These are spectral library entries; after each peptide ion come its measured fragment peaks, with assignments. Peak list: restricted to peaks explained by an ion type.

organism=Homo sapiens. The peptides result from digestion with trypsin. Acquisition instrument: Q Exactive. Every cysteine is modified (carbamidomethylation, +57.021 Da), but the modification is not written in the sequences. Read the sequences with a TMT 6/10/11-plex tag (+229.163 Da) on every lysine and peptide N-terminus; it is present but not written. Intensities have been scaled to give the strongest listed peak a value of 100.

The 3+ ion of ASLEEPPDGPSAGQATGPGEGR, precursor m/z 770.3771
155.081	12	int(GP)
158.092	10	y1-NH3
167.081	9	int(PS-H2O)
175.119	27	y1
185.092	7	int(PS)
213.087	9	int(PD)
230.170	44	whole tag
232.140	25	y2
270.108	8	int(PDG)
273.212	10	a1
284.124	7	int(PGE)
301.207	23	b1
310.139	18	int(PPD)
367.160	13	int(PPDG)
388.239	34	b2
473.327	15	a3
498.228	8	y5-NH3
501.322	39	b3
515.257	16	y5
555.251	10	y6-NH3
572.278	25	y6
602.370	20	a4
630.365	86	b4
673.326	28	y7
731.412	31	a5
741.395	9	b5-H2O
744.362	20	y8
759.407	100	b5
872.422	8	y9
929.442	38	y10
1000.478	12	y11
1087.512	8	y12
1184.563	7	y13
1241.588	9	y14
ID confidence: high, 99%

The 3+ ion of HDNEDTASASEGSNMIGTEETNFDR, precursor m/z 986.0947
158.092	14	y1-NH3
159.076	15	int(AS)
175.119	87	y1
217.082	16	int(DT)
230.170	76	whole tag
273.118	16	y2-NH3
274.103	18	int(SEG)
290.145	11	y2
363.174	21	b4++
367.228	21	b1
420.687	70	b5++
462.205	69	b6-H2O++
471.211	50	b6++
482.255	48	b2
497.724	24	b7-H2O++
506.731	17	b7++
541.240	65	b8-H2O++
550.247	16	b8++
576.760	14	b9-H2O++
596.298	19	b3
620.274	14	b10-H2O++
652.305	22	y5
725.337	24	b4
781.345	26	y6
840.367	65	b5
910.392	14	y7
923.405	17	b6-H2O
941.413	25	b6
1011.440	12	y8
1012.449	38	b7
1050.449	13	y9-H2O
1068.456	100	y9
1081.471	24	b8-H2O
1099.486	26	b8
1152.512	12	b9-H2O
1170.521	21	b9
1181.541	41	y10
ID confidence: high, 99%